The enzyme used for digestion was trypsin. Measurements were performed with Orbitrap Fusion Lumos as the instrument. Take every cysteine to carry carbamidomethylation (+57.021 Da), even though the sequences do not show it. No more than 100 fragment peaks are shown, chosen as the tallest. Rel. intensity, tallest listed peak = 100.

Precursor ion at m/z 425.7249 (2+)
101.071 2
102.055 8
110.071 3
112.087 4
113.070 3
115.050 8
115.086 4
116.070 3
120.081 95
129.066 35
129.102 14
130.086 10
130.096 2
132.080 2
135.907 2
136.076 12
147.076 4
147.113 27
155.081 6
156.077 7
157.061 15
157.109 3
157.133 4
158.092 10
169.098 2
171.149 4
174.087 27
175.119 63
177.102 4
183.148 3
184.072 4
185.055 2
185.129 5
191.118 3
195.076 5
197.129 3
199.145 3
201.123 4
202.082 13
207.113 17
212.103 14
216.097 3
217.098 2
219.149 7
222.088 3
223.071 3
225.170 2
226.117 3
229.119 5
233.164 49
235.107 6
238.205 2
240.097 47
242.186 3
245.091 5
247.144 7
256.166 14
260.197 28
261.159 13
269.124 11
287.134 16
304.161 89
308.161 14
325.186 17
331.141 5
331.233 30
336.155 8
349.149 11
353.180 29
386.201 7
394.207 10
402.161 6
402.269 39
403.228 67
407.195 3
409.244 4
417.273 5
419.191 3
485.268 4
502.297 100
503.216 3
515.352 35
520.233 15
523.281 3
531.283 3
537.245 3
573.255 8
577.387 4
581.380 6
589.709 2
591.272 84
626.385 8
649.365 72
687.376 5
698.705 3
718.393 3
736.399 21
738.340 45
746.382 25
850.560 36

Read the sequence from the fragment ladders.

With a charge of 2+, the precursor at m/z 425.7249 amounts to 849.435 Da as a neutral molecule.

Series: y; read from: C-terminus; start: water plus a proton (19.018):
y1 175.119: +156.101 = R
y2 304.161: +129.042 = E
y3 403.228: +99.067 = V
y4 502.297: +99.069 = V
y5 649.365: +147.068 = F
y6 736.399: +87.034 = S
From: last y ion; to: whole peptide (MH+); difference: 114.04 = N

Here is the b series, read from the N-terminus and starting from a proton (1.007):
b2 202.082: +201.075 = possibly N + S (order not shown)
b3 349.149: +147.067 = F

Peptide match NSFVVER; calc. mass 849.434 Da.

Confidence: confident, 99%
Peak labels: 175.12 y1; 304.16 y2; 403.23 y3; 502.30 y4; 649.37 y5; 325.19 y5^2+; 736.40 y6; 202.08 b2; 349.15 b3; 157.11 y1-H2O; 158.09 y1-NH3; 287.13 y2-NH3; 386.20 y3-NH3; 485.27 y4-NH3; 718.39 y6-H2O; 184.07 b2-H2O; 185.06 b2-NH3; 331.14 b3-H2O; 174.09 a2; 171.15 int(VV-CO); 199.15 int(VV); 201.12 int(VE-CO); 207.11 int(SF-CO); 217.10 int(SF-H2O); 219.15 int(FV-CO); 229.12 int(VE); 235.11 int(SF); 247.14 int(FV); 102.06 E immonium; 112.09 R-NH3 immonium; 120.08 F immonium